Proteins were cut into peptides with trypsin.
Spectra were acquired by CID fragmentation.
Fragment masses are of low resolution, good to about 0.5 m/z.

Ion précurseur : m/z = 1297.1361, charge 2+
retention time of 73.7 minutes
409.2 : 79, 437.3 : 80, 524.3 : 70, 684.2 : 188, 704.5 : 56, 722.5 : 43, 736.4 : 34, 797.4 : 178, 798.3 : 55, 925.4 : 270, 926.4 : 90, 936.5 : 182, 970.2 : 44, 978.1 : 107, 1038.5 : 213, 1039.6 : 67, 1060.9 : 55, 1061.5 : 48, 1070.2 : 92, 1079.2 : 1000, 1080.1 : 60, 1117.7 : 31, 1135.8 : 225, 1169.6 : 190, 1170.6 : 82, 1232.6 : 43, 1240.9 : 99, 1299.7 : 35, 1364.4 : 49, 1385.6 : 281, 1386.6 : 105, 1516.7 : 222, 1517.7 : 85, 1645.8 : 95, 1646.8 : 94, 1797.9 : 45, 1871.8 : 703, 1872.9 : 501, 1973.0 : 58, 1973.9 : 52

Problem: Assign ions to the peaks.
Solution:
y4 524.3
y5 684.2
y6 797.4
y7 925.4
y8 1038.5
y9 1169.6
y11 1385.6
y12 1516.7
y13 1645.8
y15 1871.8
y15 2+ 936.5
y16 1973.0
y18 2+ 1079.2
y19 2+ 1135.8
y21 2+ 1240.9
b7 722.5
y16-H2O 2+ 978.1
y18-H2O 2+ 1070.2
b7-H2O 704.5
a4 409.2
y3 or b4 437.3
y6 iso1 798.3
y7 iso1 926.4
y8 iso1 1039.6
y9 iso1 1170.6
y11 iso1 1386.6
y12 iso1 1517.7
y13 iso1 1646.8
y15 iso1 1872.9
y16 iso1 1973.9

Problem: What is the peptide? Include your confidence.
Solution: IPLIPSTPEEMSEMLQLC(+57.02)SYVR [99%]